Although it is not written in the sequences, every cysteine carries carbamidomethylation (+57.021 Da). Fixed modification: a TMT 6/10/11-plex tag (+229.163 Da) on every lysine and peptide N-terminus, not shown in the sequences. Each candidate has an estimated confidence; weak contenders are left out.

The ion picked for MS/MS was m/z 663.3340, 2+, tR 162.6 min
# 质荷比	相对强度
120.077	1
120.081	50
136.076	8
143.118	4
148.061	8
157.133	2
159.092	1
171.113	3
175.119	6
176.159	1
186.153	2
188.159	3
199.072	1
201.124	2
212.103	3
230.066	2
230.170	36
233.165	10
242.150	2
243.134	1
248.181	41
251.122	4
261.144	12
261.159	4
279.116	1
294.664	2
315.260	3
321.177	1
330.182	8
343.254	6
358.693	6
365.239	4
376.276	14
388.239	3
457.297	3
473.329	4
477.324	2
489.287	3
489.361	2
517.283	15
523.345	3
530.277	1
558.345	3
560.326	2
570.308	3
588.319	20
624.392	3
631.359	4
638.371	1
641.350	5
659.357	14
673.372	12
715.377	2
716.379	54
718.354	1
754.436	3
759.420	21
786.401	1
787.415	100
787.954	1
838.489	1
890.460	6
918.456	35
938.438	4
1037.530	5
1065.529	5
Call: GTEAAGAMFLE - very strong, 99%
Formula: C55[13C]4H93N12[15N]O19S; Monoisotopic mass: 1324.6536 Da; Matched intensity: 71%; Bond coverage: 9 of 10; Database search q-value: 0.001; Protein's organism: Homo sapiens; Precursor neutral mass: 1324.653 Da; Stretches of unproven order: G1-T2
Peaks accounted for: imm(F) = 120.08, y1 = 148.06, cleaved tag = 230.17, internal-FL-CO = 233.17, y2-H2O = 243.13, internal-MF-CO = 251.12, y2 = 261.14, internal-FL = 261.16, internal-MF = 279.12, b2 = 388.24, a3 = 489.29, b3 = 517.28, a4 = 560.33, b4-H2O = 570.31, b4 = 588.32, a5 = 631.36, b5-H2O = 641.35, b5 = 659.36, b6 = 716.38, a7 = 759.42, b7 = 787.42, a8 = 890.46, b8 = 918.46, y9 = 938.44, a9 = 1037.53, b9 = 1065.53

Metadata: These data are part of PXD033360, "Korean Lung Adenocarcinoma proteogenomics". The sample originates from Homo sapiens. Experimental condition: material: lung tissue; clinical group: never-smoker lung adenocarcinoma without EGFR or ALK alteration; extract: tryptic peptides, high-pH reversed-phase fraction, global proteome; fraction: 1. The digestion used trypsin. These are HCD spectra acquired on Q Exactive.